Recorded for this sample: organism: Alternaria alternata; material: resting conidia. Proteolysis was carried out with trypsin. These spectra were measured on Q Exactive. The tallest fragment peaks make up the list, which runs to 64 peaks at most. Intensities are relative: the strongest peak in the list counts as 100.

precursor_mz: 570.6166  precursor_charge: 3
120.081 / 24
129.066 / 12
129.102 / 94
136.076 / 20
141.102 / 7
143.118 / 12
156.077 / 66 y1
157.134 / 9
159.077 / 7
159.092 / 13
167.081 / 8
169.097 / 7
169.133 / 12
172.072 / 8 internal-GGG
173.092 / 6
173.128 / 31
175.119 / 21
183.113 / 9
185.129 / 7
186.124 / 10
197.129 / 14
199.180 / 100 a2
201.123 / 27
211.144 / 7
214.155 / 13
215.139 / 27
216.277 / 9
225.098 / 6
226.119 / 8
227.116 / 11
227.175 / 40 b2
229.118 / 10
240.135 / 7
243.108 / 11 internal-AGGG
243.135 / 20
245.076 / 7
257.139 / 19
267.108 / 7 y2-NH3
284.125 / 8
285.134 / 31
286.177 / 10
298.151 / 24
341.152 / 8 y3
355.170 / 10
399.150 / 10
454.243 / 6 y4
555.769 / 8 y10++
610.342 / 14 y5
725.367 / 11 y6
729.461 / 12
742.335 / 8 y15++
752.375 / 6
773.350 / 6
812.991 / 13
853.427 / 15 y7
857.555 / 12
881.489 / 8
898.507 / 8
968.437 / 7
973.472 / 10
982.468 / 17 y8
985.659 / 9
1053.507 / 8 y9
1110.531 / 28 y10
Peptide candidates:
#1 LLAGGGMGAEQDRLGQH	99%
Share of listed intensity explained: 34%
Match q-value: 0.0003
Protein: Uncharacterized protein (AA0117_g8126, A0A177D5E4)
Protein positions: 148-164
Precursor neutral mass: 1708.828 Da
Cleavage: one end was not made by the enzyme